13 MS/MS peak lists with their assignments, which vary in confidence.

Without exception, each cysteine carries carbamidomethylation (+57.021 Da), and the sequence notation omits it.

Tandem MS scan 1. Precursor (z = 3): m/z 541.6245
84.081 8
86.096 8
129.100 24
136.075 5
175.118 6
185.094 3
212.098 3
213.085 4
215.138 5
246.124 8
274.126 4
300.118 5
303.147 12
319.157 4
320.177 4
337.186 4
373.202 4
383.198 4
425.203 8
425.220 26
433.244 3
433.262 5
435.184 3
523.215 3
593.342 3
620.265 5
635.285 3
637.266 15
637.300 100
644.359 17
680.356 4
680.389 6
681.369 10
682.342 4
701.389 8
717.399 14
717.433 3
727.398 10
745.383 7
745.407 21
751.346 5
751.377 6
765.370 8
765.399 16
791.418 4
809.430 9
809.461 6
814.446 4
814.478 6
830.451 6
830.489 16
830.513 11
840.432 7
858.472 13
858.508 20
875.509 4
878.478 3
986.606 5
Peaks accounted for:
mz,ion
84.081,immonium K-NH3
86.096,immonium L/I
136.075,immonium Y
175.118,y1
303.147,b2-NH3
319.157,y5++
320.177,b2
373.202,b6++
383.198,y6++
425.220,y3
433.262,b3
523.215,y4-NH3
620.265,y5-NH3
637.300,y5
644.359,b5
727.398,b6-H2O
745.407,b6
765.399,y6
858.472,b7
878.478,y7
986.606,b8
Candidate: YRLPNTLKPDSYR
Confidence in the match: 99%
Lower-ranked matches: none close
Molecular formula: C73H115N21O21
Monoisotopic mass: 1621.8576 Da
Protein: Aminopeptidase N (ANPEP, P15144)
Position in protein: 74-86

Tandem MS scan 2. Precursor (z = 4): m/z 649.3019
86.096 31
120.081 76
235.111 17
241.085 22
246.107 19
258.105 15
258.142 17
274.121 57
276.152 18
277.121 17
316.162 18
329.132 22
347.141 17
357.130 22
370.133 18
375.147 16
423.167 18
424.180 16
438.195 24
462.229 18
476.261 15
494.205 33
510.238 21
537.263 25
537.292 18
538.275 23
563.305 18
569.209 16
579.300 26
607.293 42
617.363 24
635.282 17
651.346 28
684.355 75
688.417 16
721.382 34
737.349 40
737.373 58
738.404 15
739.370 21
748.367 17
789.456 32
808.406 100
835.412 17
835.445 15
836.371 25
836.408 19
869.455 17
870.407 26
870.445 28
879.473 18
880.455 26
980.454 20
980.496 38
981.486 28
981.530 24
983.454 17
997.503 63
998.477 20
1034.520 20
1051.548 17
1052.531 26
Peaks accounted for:
mz,ion
86.096,immonium L/I
120.081,immonium F
246.107,internal ASS
258.142,y2-H2O
274.121,b2
276.152,y2
494.205,internal CYVA
563.305,y5
579.300,a5
607.293,b5
737.373,y7
808.406,y8
835.412,b7
Candidate: LCYVALDFEQEM(ox)ATVASSSSLEK
Confidence in the match: 90%
Lower-ranked matches: none close
Molecular formula: C111H176N26O41S2
Monoisotopic mass: 2593.1928 Da
Protein: POTE ankyrin domain family member F (POTEF, A5A3E0)
Position in protein: 916-938

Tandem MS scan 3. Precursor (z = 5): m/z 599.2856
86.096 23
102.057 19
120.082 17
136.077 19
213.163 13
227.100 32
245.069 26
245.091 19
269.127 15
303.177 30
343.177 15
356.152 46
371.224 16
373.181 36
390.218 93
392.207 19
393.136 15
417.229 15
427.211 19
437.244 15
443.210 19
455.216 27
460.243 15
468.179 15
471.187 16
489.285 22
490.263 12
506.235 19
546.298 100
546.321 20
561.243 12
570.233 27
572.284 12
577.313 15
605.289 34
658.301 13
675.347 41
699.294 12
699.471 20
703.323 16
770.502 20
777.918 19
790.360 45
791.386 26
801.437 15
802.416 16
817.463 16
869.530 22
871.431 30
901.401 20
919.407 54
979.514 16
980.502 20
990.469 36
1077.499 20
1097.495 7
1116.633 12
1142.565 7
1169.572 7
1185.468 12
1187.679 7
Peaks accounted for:
mz,ion
86.096,immonium L/I
136.077,immonium Y
213.163,b2
303.177,y2
373.181,y3-NH3
455.216,internal PEEV
489.285,y4
546.298,y5
605.289,b5
675.347,y6
790.360,y7
901.401,y8-H2O
919.407,y8
1077.499,y10
Candidate: VLDNYLTSPLPEEVDETSAEDEGVSQR
Confidence in the match: 90%
Lower-ranked matches: none close
Molecular formula: C126H198N32O52
Monoisotopic mass: 2991.3833 Da
Protein: Chloride intracellular channel protein 1 (CLIC1, O00299)
Position in protein: 139-165

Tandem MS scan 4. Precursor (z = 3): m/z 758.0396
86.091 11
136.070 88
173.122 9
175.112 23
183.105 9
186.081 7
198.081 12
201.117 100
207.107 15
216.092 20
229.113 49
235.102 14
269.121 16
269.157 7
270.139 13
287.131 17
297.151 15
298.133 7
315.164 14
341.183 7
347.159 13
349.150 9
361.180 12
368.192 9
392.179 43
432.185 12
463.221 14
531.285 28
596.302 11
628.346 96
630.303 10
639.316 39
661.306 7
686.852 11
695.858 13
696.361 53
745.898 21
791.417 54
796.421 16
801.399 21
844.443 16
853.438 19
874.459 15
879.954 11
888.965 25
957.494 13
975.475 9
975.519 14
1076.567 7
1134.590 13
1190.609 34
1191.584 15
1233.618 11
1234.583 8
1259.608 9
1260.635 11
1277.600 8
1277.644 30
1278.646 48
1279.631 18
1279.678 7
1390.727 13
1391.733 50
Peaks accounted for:
mz,ion
361.180,y3
596.302,y11++
879.954,y18++
1076.567,y10-H2O
1260.635,b15-NH3
1277.644,b15
Candidate: GAEAANVTGPGGVPVQGSKYAADR
Confidence in the match: 60%
Lower-ranked matches: none close

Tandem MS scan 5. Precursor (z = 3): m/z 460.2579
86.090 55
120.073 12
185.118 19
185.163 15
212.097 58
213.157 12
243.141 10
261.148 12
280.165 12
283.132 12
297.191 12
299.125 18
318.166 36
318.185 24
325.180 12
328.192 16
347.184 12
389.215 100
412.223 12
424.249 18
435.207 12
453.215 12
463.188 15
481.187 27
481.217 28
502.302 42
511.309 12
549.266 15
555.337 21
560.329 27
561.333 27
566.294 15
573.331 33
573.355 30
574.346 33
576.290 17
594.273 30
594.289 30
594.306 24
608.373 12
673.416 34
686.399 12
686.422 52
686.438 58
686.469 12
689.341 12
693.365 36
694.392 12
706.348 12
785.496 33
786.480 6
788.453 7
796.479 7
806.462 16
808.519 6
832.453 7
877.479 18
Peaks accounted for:
mz,ion
243.141,y5-NH3++
389.215,y4
412.223,internal SPNI
463.188,b5-H2O
502.302,y5
555.337,y11++
566.294,a6
573.331,y6
594.289,b6
686.422,y7
693.365,b7
785.496,y8
877.479,b9
Candidate: (pyro)-QASPNIVIALAGNK
Confidence in the match: 90%
Lower-ranked matches: none close
Molecular formula: C61H103N17O19
Monoisotopic mass: 1377.7616 Da
Protein: Ras-related protein Rab-5C (RAB5C, P51148)
Position in protein: 122-135

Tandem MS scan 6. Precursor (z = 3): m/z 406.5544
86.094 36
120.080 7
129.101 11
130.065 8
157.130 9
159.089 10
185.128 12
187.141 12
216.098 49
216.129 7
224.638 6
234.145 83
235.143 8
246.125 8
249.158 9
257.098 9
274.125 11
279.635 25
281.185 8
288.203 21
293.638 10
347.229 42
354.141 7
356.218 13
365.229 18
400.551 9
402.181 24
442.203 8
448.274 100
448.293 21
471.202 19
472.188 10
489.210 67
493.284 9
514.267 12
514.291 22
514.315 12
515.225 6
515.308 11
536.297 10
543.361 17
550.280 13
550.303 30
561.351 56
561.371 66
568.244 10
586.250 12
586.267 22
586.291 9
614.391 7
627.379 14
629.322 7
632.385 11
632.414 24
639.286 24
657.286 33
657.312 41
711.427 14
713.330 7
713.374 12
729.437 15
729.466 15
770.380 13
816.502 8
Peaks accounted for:
mz,ion
86.094,immonium L/I
129.101,y1-H2O
185.128,internal AL
216.098,b2
216.129,y4-NH3++
224.638,y4++
234.145,y2
281.185,y5++
347.229,y3
356.218,y7-H2O++
365.229,y7++
400.551,precursor-H2O+++
402.181,b3
448.274,y4
471.202,b4-H2O
472.188,b4-NH3
489.210,b4
543.361,y5-H2O
561.351,y5
568.244,b5-H2O
586.267,b5
614.391,y6-H2O
632.385,y6
639.286,b6-H2O
657.312,b6
711.427,y7-H2O
729.437,y7
770.380,b7
Candidate: SQWSPALTISK
Confidence in the match: 99%
Lower-ranked matches: none close
Molecular formula: C55H88N14O17
Monoisotopic mass: 1216.6452 Da

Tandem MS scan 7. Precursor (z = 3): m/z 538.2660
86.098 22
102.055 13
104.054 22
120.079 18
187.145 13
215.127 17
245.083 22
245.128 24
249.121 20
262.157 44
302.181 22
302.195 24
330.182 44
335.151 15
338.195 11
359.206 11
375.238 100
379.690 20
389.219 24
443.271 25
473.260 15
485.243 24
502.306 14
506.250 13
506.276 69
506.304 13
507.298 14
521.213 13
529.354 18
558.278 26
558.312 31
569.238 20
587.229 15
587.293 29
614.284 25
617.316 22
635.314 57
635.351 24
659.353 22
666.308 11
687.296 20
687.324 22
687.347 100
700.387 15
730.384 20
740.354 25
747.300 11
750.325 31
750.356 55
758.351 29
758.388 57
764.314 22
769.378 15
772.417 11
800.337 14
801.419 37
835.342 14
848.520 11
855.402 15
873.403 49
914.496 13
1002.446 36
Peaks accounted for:
mz,ion
86.098,immonium L/I
102.055,immonium E
335.151,y2
389.219,b3
502.306,b4
521.213,y4
750.356,y12++
835.342,y7
Candidate: IFQILYANEGECR
Confidence in the match: 90%
Lower-ranked matches: none close
Molecular formula: C71H109N19O22S
Monoisotopic mass: 1611.7715 Da
Protein: Rho-associated protein kinase 1 (ROCK1, Q13464)
Position in protein: 1195-1207

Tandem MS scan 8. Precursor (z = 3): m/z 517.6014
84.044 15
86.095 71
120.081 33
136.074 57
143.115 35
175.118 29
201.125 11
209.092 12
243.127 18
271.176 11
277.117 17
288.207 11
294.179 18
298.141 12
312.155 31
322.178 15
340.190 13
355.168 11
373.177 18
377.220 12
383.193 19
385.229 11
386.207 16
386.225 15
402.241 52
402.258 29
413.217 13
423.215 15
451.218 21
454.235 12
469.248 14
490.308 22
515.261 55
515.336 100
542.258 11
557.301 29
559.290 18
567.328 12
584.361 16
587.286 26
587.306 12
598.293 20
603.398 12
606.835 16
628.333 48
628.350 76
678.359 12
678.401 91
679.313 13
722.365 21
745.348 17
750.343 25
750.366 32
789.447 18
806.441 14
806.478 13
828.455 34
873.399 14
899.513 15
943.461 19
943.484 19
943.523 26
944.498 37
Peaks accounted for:
mz,ion
86.095,immonium L/I
120.081,immonium F
136.074,immonium Y
175.118,y1
209.092,b2-H2O
271.176,y2-NH3
288.207,y2
322.178,b3-H2O
340.190,b3
385.229,y3-NH3
451.218,b4-H2O
515.336,y4
598.293,b5-H2O
678.401,y5
745.348,b6
873.399,b7
Candidate: EPLEFEQYLNLR
Confidence in the match: 99%
Lower-ranked matches: none close
Molecular formula: C71H107N17O22
Monoisotopic mass: 1549.7777 Da
Protein: DnaJ homolog subfamily C member 13 (DNAJC13, O75165)
Position in protein: 211-222

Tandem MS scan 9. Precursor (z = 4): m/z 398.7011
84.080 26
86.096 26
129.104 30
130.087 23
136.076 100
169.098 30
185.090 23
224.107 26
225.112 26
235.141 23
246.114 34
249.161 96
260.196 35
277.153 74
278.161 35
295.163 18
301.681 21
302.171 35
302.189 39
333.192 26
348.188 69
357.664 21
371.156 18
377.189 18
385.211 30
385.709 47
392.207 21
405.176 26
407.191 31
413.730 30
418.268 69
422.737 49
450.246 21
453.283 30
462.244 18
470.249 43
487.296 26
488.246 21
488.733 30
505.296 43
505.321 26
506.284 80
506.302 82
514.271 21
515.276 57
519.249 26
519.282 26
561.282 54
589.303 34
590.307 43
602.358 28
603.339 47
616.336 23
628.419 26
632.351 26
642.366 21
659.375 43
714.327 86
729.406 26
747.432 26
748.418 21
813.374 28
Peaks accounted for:
mz,ion
84.080,immonium K-NH3
86.096,immonium L/I
136.076,immonium Y
169.098,b2-NH3
333.192,y3
357.664,y6++
407.191,y7++
453.283,b5
470.249,y4
488.246,b9-H2O++
488.733,y8++
616.336,b6
714.327,y6
813.374,y7
Candidate: KGPGLYYVDEHGTR
Confidence in the match: 90%
Lower-ranked matches: none close
Molecular formula: C71H106N20O22
Monoisotopic mass: 1590.7791 Da
Protein: Proteasome subunit beta type-8 (PSMB8, P28062)
Position in protein: 179-192

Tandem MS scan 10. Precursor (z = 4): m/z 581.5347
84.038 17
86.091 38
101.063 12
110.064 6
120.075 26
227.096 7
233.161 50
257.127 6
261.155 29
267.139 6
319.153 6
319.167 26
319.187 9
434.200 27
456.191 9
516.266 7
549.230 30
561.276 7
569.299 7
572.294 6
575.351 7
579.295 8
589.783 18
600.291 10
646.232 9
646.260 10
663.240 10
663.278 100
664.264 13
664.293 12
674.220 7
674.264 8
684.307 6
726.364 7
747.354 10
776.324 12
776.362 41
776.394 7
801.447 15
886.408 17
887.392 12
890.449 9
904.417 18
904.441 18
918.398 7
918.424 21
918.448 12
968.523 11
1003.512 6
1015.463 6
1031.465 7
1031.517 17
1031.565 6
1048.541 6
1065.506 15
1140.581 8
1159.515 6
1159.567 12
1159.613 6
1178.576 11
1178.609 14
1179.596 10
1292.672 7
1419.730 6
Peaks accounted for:
mz,ion
233.161,a2
257.127,internal QQ
261.155,b2
319.167,y3
434.200,y4
549.230,y5
589.783,b10++
646.232,y6-NH3
663.278,y6
776.362,y7
886.408,y8-H2O
887.392,y8-NH3
904.417,y8
1015.463,y9-NH3
1178.576,b10
1419.730,b12
Candidate: IFFSDIHFGNIQQINDDGSR
Confidence in the match: 90%
Lower-ranked matches: none close
Molecular formula: C103H151N29O33
Monoisotopic mass: 2322.1029 Da
Protein: Prolow-density lipoprotein receptor-related protein 1 (LRP1, Q07954)
Position in protein: 2255-2274

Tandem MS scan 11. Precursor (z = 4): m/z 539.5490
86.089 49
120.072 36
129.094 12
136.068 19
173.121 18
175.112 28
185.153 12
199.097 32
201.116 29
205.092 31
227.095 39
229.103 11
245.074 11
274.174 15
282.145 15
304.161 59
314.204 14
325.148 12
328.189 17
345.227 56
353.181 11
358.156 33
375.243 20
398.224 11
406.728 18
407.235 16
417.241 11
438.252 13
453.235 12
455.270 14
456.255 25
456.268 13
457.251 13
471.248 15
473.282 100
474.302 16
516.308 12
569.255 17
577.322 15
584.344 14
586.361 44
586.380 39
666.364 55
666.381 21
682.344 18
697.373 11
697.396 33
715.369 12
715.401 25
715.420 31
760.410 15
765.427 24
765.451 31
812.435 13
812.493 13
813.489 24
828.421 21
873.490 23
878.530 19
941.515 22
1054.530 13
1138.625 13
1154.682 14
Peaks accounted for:
mz,ion
205.092,b2
304.161,b3
328.189,y3-NH3
345.227,y3
358.156,internal LDE
398.224,y7-NH3++
406.728,y7++
455.270,y4-H2O
456.255,y4-NH3
473.282,y4
516.308,b5
586.361,y5
697.396,y6-H2O
715.401,y6
941.515,b18++
Candidate: FGVVLDEIKPSSAPELQAVR
Confidence in the match: 90%
Lower-ranked matches: none close
Molecular formula: C97H159N25O30
Monoisotopic mass: 2154.1685 Da
Protein: Coatomer subunit epsilon (COPE, O14579)
Position in protein: 66-85

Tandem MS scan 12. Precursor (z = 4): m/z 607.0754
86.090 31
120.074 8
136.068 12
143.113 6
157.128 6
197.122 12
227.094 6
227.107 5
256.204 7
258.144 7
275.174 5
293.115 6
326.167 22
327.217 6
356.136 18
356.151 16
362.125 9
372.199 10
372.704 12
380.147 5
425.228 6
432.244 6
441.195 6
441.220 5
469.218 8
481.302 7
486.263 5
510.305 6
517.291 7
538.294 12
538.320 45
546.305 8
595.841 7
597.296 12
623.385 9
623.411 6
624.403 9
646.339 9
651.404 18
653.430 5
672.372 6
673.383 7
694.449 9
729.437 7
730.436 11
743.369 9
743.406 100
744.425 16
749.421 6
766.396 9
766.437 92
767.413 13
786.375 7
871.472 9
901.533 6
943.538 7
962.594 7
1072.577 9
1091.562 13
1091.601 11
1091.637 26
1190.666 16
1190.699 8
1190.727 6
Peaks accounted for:
mz,ion
258.144,y2-NH3
275.174,y2
327.217,b3
356.151,internal PEE
372.199,y6++
380.147,internal YES
432.244,b9++
481.302,b5
517.291,y4
538.320,b6
546.305,b11++
595.841,b12++
597.296,internal PEELQ
646.339,y5
651.404,b7
743.406,y6
766.437,b8
1072.577,y9
1091.601,b11
1190.666,b12
Candidate: RLGPGGLDPVEVYESLPEELQK
Confidence in the match: 90%
Lower-ranked matches: none close
Molecular formula: C108H173N27O36
Monoisotopic mass: 2424.2537 Da
Protein: Hsp90 co-chaperone Cdc37 (CDC37, Q16543)
Position in protein: 286-307

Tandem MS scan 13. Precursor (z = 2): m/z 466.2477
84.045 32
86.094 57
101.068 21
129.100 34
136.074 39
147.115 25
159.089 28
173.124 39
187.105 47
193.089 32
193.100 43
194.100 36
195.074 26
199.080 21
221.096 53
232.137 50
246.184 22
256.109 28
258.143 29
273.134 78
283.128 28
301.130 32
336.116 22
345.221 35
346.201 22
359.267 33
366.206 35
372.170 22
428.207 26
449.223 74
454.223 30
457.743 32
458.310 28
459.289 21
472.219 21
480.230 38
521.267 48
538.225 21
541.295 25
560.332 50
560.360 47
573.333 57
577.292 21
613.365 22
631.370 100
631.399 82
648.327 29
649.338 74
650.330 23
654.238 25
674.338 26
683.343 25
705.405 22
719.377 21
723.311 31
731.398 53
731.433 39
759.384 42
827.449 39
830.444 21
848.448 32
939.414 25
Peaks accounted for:
mz,ion
84.045,immonium Q-NH3
86.094,immonium L/I
147.115,y1
159.089,immonium W
258.143,y2-NH3
273.134,a2
301.130,b2
372.170,b3
457.743,precursor-NH3++
459.289,y4
560.332,y5
613.365,y6-H2O
631.370,y6
Candidate: NWATLAQK
Confidence in the match: 90%
Lower-ranked matches: none close
Molecular formula: C42H66N12O12
Monoisotopic mass: 930.4923 Da
Protein: Nuclear factor NF-kappa-B p105 subunit (NFKB1, P19838)
Position in protein: 831-838

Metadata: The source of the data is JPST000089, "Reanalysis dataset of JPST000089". In terms of species, the sample is from Homo sapiens. The proteins had been digested by trypsin. Acquisition was done on TripleTOF 5600.